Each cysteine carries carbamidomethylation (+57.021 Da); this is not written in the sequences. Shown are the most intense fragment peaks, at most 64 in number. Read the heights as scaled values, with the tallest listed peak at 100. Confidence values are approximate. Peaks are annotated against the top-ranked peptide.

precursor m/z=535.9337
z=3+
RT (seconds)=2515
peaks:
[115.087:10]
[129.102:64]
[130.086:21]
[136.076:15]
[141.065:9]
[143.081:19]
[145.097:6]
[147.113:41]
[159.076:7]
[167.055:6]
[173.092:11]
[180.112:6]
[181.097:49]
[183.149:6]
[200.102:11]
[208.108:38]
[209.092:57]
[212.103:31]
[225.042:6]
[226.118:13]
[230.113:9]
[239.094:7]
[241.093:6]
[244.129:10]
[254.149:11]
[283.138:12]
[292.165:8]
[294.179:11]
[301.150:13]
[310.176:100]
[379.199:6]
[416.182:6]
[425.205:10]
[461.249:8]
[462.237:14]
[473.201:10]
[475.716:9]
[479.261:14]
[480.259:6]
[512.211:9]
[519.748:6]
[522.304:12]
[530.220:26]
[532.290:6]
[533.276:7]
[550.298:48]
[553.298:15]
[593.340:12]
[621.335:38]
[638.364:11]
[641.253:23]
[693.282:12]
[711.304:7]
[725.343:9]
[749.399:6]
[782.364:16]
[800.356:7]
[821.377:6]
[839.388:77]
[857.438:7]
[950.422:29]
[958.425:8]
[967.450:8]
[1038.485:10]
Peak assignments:
- 147.11: y1 +K
- 310.18: y2 +Y
- 425.21: y3 +D
- 553.30: y4 +K
- 725.34: y6 +GD
- 782.36: y7 +G
- 839.39: y8 +G
- 967.45: y9 +Q
- 1038.49: y10 +A
- 519.75: y10^2+
- 226.12: b2 +QP
- 129.10: y1-18
- 130.09: y1-17
- 292.17: y2-18
- 821.38: y8-18
- 950.42: y9-17
- 475.72: y9-17^2+
- 208.11: b2-18
- 209.09: b2-17
- 379.20: b4-17
- 479.26: b5-18
- 550.30: b6-18
- 621.34: b7-18
- 749.40: b8-18
- 115.09: int(AA-28)
- 141.07: int(GT-18)
- 143.08: int(AA)
- 145.10: int(TA-28)
- 159.08: int(GT)
- 173.09: int(TA)
- 200.10: int(AQ)
- 212.10: int(GTA-18)
- 230.11: int(GTA)
- 244.13: int(DK)
- 301.15: int(GDK)
- 136.08: imm Y
Possible sequences: {"QPIGTAAQGGGDKDYK": "very strong, 99%"}
Modified residues: none; Chemical formula: C68H108N20O25; Calculated monoisotopic mass: 1604.7794 Da; Bond coverage: 10 of 15; Stretches of unproven order: Q1-P2, I3-A6, G11-D12

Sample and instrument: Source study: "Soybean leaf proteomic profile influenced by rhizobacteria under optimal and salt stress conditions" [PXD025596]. Origin (species): Glycine max. The sample: material: leaf; setting: growth chamber, vermiculite; time: 28 days after planting. The digesting enzyme was trypsin. Which instrument? Q Exactive HF.